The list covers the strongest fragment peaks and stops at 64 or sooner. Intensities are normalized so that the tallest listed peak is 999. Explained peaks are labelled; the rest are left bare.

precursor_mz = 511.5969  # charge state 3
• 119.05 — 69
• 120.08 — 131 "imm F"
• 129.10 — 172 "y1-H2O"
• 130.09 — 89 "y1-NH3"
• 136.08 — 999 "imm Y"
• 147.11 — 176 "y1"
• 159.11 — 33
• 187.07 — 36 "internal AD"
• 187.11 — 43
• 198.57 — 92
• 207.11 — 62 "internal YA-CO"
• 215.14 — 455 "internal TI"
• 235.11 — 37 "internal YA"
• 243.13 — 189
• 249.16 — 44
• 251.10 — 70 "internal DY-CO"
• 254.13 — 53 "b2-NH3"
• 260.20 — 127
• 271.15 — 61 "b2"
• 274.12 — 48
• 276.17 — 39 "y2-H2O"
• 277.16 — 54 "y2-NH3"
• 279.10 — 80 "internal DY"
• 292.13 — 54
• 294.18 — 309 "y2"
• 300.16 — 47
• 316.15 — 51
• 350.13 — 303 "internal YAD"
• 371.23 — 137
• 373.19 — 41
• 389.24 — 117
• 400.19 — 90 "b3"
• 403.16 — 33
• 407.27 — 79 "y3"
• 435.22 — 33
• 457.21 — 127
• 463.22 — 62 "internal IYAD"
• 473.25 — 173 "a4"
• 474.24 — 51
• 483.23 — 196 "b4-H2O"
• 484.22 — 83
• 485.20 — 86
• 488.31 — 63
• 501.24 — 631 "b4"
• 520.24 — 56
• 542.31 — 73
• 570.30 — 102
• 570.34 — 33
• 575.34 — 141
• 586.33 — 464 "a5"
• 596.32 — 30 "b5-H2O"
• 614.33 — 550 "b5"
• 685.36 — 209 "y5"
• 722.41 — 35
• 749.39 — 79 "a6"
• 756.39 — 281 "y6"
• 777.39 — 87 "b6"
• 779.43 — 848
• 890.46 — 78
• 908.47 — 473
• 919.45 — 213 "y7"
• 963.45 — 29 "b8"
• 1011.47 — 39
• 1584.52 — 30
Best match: NRETIYADYIFK
Match confidence: near certain
Monoisotopic mass: 1531.7671 Da | Precursor mass error: +1.2 ppm | Share of listed intensity explained: 64% | Cleavages seen: 10 of 11 | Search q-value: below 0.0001 | From protein: Arginine deiminase (arcA, A0AAE6IX00) | Residues: 182-193 | Residues whose order the peaks leave open: N1-R2
Likely also present: IEGFSVELK, 2+, precursor 511.28. Ions: 243.13 -> b2, 260.20 -> y2, 300.16 -> b3, 389.24 -> y3, 488.31 -> y4, 575.34 -> y5, 722.41 -> y6, 779.43 -> y7, 908.47 -> y8

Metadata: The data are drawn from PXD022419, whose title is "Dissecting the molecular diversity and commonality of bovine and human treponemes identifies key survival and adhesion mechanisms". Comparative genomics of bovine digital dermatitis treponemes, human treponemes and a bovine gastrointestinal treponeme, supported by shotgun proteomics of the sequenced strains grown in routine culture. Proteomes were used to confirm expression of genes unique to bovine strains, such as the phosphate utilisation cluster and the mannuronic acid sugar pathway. Sample conditions: organism: Treponema phagedenis; material: cell pellet. The protease used was trypsin. Acquisition was done on Q Exactive.